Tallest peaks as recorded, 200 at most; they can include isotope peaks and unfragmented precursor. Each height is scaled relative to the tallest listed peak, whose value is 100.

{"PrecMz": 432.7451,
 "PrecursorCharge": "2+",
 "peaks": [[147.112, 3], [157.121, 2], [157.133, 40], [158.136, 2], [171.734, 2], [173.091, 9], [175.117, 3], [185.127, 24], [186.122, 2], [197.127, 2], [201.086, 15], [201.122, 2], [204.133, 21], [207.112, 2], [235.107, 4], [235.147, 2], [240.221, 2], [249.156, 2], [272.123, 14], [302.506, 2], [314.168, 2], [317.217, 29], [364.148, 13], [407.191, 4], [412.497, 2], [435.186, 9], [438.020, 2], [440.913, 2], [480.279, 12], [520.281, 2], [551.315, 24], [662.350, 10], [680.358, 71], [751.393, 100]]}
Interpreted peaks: 147.112 y1, 204.133 y2, 317.217 y3, 480.279 y4, 551.315 y5, 680.358 y6, 751.393 y7, 185.127 b2, 314.168 b3, 186.122 y2-H2O, 662.350 y6-H2O, 157.133 a2, 173.091 int. AE-CO, 201.086 int. AE, 207.112 int. AY-CO, 235.107 int. AY, 272.123 int. AEA, 364.148 int. EAY, 435.186 int. AEAY, 158.136 a2 isotope
Match: IAEAYLGK
Est. probability: 99%
Lower-ranked matches: -
Mods: none; Formula: C40H65N9O12; Monoisotopic mass: 863.4753 Da; Mass error: +0.4 ppm; Explained intensity: 93%; Backbone bonds with an ion: 7 of 7; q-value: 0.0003; From protein: Heat shock cognate 71 kDa protein (HSPA8, P11142); Position in protein: 130-137; Protein's organism: Homo sapiens; Observed mass: 863.476 Da

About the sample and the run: Organism(s): Homo sapiens. Sample details: strain: HCT116; material: cells; treatment: doxorubicin and biotin; dose: doxorubicin 1 µM; biotin 50 µM; time: 24 h; medium: McCoy's 5A with dialyzed FBS; extract: streptavidin enrichment of biotinylated proteins. The digesting enzyme was trypsin. Which instrument? Q Exactive. Fragments with a clear isotope pattern were recalculated as singly charged ions.